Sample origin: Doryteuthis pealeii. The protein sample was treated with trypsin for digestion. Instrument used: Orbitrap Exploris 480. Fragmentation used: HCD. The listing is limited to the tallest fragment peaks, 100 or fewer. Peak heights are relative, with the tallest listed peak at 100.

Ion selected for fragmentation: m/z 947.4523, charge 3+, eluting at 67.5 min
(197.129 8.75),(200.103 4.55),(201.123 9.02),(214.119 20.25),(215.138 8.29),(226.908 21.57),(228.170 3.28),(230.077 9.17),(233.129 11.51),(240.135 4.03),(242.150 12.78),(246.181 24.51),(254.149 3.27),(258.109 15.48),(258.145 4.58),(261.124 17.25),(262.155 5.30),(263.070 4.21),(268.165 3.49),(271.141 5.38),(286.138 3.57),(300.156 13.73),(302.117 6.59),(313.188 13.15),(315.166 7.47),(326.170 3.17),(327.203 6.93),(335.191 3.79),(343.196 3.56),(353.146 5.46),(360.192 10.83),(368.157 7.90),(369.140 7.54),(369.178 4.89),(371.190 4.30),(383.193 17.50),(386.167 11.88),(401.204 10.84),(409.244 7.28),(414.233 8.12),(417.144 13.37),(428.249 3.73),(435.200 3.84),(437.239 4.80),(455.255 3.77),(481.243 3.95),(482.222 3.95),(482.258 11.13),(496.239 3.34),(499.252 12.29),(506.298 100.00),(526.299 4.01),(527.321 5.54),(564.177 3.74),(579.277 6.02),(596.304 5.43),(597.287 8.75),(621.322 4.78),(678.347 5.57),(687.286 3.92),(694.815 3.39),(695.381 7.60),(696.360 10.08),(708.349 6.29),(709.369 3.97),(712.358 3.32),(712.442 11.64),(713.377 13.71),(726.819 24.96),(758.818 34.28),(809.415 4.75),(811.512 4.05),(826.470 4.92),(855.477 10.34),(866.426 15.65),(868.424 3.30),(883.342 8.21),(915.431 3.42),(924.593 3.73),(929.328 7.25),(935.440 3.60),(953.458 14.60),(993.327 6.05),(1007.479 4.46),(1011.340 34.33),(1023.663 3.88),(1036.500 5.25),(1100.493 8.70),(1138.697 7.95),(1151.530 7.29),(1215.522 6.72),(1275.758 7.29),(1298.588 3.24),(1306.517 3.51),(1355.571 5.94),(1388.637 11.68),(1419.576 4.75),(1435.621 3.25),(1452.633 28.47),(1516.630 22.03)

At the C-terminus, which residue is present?
K, that is, lysine.

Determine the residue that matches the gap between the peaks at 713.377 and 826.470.
Gap of 113.093 observed, consistent with residue mass 113.084 for leucine or isoleucine (L/I).

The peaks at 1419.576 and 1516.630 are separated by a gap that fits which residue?
Subtraction gives 97.054, which matches the residue mass of proline (P) (97.053).

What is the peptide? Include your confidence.
GELTVNVIQAADLPGM[+15.9949]DM[+15.9949]SGTSDPYVK
Conf.: 99%
Alternatives: nothing close

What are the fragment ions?
y2-H2O+ = 228.170, y2+ = 246.181, internal-AAD = 258.109, internal-LPG = 268.165, internal-QAA = 271.141, b3+ = 300.156, internal-PGM[+15.9949] = 302.117, internal-VNV = 313.188, internal-TVN = 315.166, internal-DLP = 326.170, internal-NVI = 327.203, internal-PYV = 360.192, internal-AADL = 371.190, b4-H2O+ = 383.193, internal-QAAD = 386.167, b4+ = 401.204, y3+ = 409.244, internal-TVNV = 414.233, internal-PGM[+15.9949]D = 417.144, internal-LTVN = 428.249, b5-H2O+ = 482.258, y4+ = 506.298, internal-PGM[+15.9949]DM[+15.9949] = 564.177, b6-H2O+ = 596.304, b6-NH3+ = 597.287, y5+ = 621.322, b7-NH3+ = 696.360, b7+ = 713.377, y14-CH4SO++ = 726.819, y14++ = 758.818, b8+ = 826.470, y8+ = 866.426, y9-H2O+ = 935.440, y9+ = 953.458, y10-CH4SO+ = 1036.500, y10+ = 1100.493, y11-CH4SO+ = 1151.530, y11+ = 1215.522, y13-CH4SO+ = 1355.571, y13+ = 1419.576, y14-CH4SO+ = 1452.633, y14+ = 1516.630

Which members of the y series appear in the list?
y2, y3, y4, y5, y8, y9, y10, y11, y13 and y14.

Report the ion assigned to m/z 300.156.
Assignment for m/z 300.156: b3+, i.e. the first 3 residues (GEL), charge 1+.

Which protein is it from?
Synaptotagmin (Q25393), residues 163 to 189; the same sequence is also encoded elsewhere (other genes: 1).

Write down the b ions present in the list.
b3, b4, b7 and b8.